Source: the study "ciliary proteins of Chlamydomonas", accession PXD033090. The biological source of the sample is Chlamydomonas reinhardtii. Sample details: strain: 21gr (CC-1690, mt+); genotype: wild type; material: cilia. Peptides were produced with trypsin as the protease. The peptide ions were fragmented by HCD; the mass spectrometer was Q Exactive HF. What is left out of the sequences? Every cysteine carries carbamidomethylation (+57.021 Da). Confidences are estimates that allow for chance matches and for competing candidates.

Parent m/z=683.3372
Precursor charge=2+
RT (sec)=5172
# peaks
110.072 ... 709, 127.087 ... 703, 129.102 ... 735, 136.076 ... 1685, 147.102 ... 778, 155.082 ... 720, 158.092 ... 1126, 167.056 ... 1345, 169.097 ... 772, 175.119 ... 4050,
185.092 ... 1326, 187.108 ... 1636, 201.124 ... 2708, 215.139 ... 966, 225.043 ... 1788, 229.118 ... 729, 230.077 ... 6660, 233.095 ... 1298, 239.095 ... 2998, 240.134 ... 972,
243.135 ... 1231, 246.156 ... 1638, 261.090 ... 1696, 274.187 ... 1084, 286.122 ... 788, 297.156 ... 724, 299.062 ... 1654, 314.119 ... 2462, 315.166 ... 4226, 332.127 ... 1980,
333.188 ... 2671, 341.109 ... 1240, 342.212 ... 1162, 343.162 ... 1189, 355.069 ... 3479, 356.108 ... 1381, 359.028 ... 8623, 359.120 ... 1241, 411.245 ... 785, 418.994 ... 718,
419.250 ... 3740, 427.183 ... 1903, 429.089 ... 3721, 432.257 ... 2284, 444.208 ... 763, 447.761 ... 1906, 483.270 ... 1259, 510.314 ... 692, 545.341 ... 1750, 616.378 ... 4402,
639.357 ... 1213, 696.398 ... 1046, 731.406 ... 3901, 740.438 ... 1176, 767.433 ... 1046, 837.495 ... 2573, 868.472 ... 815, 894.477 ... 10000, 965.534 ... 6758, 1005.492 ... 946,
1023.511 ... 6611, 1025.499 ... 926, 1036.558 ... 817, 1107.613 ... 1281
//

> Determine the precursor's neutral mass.
Using (m/z − 1.00728) × 2, the mass is 1364.660 Da.

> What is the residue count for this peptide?
It contains 13 residues.

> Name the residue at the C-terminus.
Arginine [R].

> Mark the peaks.
* 175.119 = y1
* 246.156 = y2
* 333.188 = y3
* 432.257 = y4
* 545.341 = y5
* 616.378 = y6
* 731.406 = y7
* 894.477 = y8
* 1023.511 = y9
* 230.077 = b3
* 343.162 = b4
* 158.092 = y1-17
* 1005.492 = y9-18
* 315.166 = a4
* 136.076 = imm. Y

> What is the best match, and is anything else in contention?
GGDIEYDALVSAR
Confidence: near certain, 99%

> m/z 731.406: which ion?
m/z 731.406 is labelled y7, which refers to the last 7 residues (DALVSAR), charge 1+.